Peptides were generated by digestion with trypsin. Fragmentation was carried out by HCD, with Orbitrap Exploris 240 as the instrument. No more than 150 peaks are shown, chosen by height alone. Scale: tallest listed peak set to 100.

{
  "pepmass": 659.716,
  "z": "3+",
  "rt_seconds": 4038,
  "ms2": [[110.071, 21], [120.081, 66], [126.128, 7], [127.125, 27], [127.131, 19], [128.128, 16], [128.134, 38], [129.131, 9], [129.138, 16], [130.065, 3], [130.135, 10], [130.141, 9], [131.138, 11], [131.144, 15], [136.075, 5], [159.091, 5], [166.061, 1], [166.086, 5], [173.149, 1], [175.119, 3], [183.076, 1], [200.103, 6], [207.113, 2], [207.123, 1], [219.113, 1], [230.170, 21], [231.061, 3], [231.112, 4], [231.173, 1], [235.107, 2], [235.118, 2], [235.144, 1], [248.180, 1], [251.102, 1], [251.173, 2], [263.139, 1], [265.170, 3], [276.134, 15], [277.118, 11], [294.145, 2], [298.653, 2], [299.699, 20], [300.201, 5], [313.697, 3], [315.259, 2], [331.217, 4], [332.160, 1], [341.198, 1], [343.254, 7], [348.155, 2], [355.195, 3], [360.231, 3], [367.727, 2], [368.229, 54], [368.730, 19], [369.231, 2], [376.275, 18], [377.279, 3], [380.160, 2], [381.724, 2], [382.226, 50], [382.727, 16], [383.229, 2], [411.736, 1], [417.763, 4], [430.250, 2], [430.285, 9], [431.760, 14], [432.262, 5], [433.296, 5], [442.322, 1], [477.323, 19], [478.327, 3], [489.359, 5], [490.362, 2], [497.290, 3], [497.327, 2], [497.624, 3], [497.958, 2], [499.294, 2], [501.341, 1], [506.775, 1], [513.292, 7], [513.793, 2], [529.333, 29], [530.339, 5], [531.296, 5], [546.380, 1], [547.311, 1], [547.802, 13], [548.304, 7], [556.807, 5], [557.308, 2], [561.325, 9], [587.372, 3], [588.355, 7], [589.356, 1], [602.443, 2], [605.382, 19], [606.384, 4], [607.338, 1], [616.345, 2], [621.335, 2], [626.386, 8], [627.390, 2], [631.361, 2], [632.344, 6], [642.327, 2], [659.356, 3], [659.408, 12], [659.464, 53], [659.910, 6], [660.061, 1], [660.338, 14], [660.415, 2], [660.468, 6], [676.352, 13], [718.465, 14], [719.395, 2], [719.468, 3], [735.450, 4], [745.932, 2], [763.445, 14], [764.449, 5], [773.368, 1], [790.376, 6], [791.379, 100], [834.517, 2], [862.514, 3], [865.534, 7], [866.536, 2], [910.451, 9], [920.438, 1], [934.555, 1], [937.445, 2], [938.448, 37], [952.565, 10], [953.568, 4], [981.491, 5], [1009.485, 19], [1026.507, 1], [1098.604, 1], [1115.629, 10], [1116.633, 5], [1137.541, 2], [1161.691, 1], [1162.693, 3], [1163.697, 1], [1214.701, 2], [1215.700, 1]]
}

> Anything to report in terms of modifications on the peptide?
Yes. Modification list: a TMT 6/10/11-plex tag on the N-terminus and a TMT 6/10/11-plex tag on K12.

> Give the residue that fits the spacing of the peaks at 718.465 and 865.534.
The residue matching the gap of 147.069 is phenylalanine (F), residue mass 147.068.

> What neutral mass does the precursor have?
Computed: 1976.126 Da. Method: (m/z − 1.00728) × 3.

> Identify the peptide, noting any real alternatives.
[TMT6plex]-IWPHVYSFLQTK[TMT6plex] - very high

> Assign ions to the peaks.
- 120.081: imm F
- 382.226: b4++
- 128.134: reporter ion
- 529.333: b2
- 127.125: reporter ion
- 110.071: imm H
- 230.170: whole tag
- 127.131: reporter ion
- 605.382: y3
- 477.323: y2
- 376.275: y1
- 128.128: reporter ion
- 129.138: reporter ion
- 382.727: b4++ isotope
- 131.144: reporter ion
- 763.445: b4
- 718.465: y4
- 431.760: b5++
- 547.802: b7-H2O++
- 131.138: reporter ion
- 1115.629: y7
- 952.565: y6
- 130.135: reporter ion
- 130.141: reporter ion
- 129.131: reporter ion
- 626.386: b3
- 343.254: b1
- 548.304: b7-H2O++ isotope
- 126.128: reporter ion
- 513.292: b6++
- 588.355: y3-NH3
- 865.534: y5
- 530.339: b2 isotope
- 136.075: imm Y
- 556.807: b7++
- 1116.633: y7 isotope
- 159.091: imm W
- 432.262: b5++ isotope
- 764.449: b4 isotope
- 606.384: y3 isotope
- 735.450: a4
- 953.568: y6 isotope
- 719.468: y4 isotope
- 377.279: y1 isotope
- 587.372: y3-H2O
- 862.514: b5
- 478.327: y2 isotope
- 235.118: int PH
- 866.536: y5 isotope
- 315.259: a1
- 557.308: b7++ isotope
- 235.107: int SF
- 621.335: b8-H2O++
- 834.517: a5
- 513.793: b6++ isotope
- 207.113: int SF-CO
- 1214.701: y8
- 383.229: b4++ 2nd isotope
- 627.390: b3 isotope
- 207.123: int PH-CO
- 1098.604: y7-NH3
- 231.173: whole tag isotope
- 934.555: y6-H2O
- 589.356: y3-NH3 isotope
- 501.341: a2
- 251.102: int YS
- 235.144: int VY-CO
- 263.139: int VY
- 1215.700: y8 isotope